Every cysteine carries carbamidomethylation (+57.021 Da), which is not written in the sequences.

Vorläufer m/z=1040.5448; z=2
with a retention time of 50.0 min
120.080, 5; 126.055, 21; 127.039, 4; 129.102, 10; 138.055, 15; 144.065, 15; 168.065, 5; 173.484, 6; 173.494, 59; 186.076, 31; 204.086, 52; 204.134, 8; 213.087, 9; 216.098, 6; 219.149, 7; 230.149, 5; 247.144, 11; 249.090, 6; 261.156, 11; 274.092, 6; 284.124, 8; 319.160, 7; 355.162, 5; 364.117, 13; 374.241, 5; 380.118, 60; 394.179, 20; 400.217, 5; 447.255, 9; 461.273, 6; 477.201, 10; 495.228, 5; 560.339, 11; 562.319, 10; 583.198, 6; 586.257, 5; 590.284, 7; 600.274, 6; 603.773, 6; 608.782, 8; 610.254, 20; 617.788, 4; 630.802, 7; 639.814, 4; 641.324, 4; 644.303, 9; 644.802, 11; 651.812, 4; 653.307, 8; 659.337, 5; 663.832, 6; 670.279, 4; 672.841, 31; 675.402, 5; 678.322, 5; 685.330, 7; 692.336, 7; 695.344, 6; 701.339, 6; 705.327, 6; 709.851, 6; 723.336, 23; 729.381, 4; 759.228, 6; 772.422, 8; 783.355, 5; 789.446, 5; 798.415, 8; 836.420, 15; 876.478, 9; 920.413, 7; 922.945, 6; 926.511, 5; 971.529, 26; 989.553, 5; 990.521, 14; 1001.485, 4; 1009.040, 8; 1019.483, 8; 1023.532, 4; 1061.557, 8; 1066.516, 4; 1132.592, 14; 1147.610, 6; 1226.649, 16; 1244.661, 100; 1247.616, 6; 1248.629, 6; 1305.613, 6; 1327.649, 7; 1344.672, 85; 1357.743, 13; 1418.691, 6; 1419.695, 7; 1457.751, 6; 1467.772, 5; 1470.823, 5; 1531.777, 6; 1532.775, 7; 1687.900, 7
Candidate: FVM[+15.9949]TDLLPGTW[+15.9949]QVLKDGK
Certainty: about even, 40%
Measured neutral mass: 2079.075 Da
Fragment annotation: 1244.661 (y11), 971.529 (y8-H2O), 723.336 (b6), 394.179 (b3), 610.254 (b5), 1226.649 (y11-H2O), 836.420 (b7), 1357.743 (y12), 364.117 (int. M[+15.9949]TD), 560.339 (y5), 247.144 (b2), 129.102 (y1-H2O), 477.201 (int. M[+15.9949]TDL), 447.255 (y4), 204.134 (y2), 772.422 (b7-CH4SO), 685.330 (int. PGTW[+15.9949]QV), 219.149 (a2), 319.160 (y3), 1147.610 (y10), 695.344 (a6), 705.327 (b6-H2O), 1470.823 (y13), 659.337 (b6-CH4SO), 586.257 (int. PGTW[+15.9949]Q), 495.228 (b4), 120.080 (imm. F)

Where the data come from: Proteolytic enzyme: trypsin. MS instrument: Orbitrap Fusion | fragmentation: HCD.